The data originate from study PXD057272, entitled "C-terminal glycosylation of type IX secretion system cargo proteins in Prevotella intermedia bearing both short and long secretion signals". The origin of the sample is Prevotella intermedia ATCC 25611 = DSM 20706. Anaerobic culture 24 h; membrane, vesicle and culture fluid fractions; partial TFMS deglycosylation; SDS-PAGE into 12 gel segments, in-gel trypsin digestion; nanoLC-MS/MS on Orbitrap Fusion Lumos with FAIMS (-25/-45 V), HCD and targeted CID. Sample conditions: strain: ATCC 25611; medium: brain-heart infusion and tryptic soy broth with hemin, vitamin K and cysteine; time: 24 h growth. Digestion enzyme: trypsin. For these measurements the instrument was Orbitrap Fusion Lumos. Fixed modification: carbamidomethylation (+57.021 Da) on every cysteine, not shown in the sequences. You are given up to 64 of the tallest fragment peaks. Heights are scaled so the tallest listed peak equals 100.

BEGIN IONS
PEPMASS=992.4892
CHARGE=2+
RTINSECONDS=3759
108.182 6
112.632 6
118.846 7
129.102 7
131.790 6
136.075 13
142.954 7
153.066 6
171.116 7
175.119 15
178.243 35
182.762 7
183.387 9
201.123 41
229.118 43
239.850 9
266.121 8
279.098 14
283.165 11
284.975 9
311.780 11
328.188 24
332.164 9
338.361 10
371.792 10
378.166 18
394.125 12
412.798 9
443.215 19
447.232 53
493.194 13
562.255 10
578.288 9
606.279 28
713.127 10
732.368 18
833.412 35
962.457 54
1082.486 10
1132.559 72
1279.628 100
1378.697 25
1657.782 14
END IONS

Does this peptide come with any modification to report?
No, none.

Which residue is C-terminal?
That is arginine (R).

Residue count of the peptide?
Residue count: 18.

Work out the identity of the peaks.
136.075 [Imm-Y], 175.119 [y1], 201.123 [a2], 229.118 [b2], 279.098 [int DY], 328.188 [b3], 378.166 [int VDY], 443.215 [b4], 447.232 [y4], 562.255 [y5], 606.279 [b5], 732.368 [y7], 833.412 [y8], 962.457 [y9], 1132.559 [y11], 1279.628 [y12], 1378.697 [y13]

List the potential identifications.
DLVDYVFGIETGLDSNAR
Estimated confidence: almost certain, 99%
Not ruled out: none found